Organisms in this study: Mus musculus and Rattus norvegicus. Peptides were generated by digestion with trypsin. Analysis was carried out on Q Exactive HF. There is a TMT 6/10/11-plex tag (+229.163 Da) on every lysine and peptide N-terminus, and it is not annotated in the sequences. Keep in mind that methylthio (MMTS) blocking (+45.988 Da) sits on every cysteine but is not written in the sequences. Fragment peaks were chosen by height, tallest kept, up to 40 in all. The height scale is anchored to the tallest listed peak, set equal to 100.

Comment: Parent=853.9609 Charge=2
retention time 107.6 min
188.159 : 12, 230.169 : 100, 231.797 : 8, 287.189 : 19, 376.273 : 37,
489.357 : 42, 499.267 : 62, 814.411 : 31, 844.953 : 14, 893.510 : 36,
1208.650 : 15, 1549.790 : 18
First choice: GPDTVDSTTDIK
Confidence in the match: fairly high, 90%
Elemental formula: C67[13C]8H125N15[15N]2O27; Precursor mass error: -3.9 ppm; Explained intensity: 90%; Backbone bonds with an ion: 5 of 11; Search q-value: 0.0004; Organism: Rattus norvegicus; Neutral mass: 1705.907 Da; Residues whose order the peaks leave open: P2-D3, T4-D6, S7-D10
Fragment assignments:
376.273  y1
489.357  y2
893.510  y6
1208.650  y9
287.189  b1
499.267  b3
814.411  b6
844.953  p-H2O++
230.169  tag ion